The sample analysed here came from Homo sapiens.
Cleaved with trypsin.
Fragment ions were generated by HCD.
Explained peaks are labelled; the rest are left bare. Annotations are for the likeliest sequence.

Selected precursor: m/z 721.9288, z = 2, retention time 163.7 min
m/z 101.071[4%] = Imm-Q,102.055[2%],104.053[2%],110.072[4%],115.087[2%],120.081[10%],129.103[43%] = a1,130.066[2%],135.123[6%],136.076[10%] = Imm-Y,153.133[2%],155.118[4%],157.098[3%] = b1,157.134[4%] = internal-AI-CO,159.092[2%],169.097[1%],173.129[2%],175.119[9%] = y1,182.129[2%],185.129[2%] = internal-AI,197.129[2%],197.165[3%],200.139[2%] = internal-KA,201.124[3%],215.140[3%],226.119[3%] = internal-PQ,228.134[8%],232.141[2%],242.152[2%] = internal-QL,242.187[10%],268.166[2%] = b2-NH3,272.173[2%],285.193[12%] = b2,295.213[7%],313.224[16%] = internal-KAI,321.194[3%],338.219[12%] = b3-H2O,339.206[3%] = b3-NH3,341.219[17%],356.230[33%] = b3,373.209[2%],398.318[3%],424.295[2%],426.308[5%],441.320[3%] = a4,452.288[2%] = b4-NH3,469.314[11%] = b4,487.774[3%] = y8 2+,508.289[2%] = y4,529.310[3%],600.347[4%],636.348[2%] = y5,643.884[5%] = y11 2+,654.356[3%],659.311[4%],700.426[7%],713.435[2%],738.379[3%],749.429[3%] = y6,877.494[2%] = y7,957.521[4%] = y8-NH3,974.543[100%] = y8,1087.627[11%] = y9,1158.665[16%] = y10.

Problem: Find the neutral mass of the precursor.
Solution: The value is 1441.843 Da, the product of (m/z − 1.00728) and 2.

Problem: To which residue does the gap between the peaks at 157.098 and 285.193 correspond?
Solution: Observed 128.095, residue mass 128.095, matched to lysine (K).

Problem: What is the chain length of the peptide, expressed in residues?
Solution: 12 residues.

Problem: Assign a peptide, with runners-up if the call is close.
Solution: (carb)-IKAIPQLQGYLR
Estimated probability: 99%

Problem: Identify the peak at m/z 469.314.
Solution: The ion observed at m/z 469.314 is b4. It represents the first 4 residues (IKAI), charge 1+.

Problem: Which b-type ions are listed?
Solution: b1, b2, b3 and b4.

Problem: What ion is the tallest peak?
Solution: m/z 974.543, ion y8, the last 8 residues (PQLQGYLR), charge 1+.